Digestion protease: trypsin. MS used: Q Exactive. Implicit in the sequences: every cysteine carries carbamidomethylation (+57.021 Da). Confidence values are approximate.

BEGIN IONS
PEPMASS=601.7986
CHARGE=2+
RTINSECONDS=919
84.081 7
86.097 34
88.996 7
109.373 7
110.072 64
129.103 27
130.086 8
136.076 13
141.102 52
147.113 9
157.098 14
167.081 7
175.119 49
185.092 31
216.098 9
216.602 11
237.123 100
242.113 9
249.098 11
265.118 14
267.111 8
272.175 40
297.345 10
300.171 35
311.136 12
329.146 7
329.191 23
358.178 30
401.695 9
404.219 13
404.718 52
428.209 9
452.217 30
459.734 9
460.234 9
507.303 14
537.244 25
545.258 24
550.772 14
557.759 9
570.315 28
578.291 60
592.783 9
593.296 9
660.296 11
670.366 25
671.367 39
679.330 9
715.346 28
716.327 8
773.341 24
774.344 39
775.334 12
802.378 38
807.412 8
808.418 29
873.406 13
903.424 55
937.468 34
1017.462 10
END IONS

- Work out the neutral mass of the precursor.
  The calculation (m/z − 1.00728) × 2 returns 1201.583 Da.

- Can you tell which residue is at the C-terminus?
  Arginine [R].

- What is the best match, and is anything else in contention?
  LWTSHGATSSR (very strong, 99%)

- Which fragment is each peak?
  175.119 (y(1)) | 578.291 (y(6)) | 715.346 (y(7)) | 358.178 (y(7) 2+) | 802.378 (y(8)) | 401.695 (y(8) 2+) | 903.424 (y(9)) | 452.217 (y(9) 2+) | 545.258 (y(10) 2+) | 300.171 (b(2)) | 272.175 (a(2)) | 593.296 (parent-NH3 2+) | 86.097 (imm L/I) | 110.072 (imm H)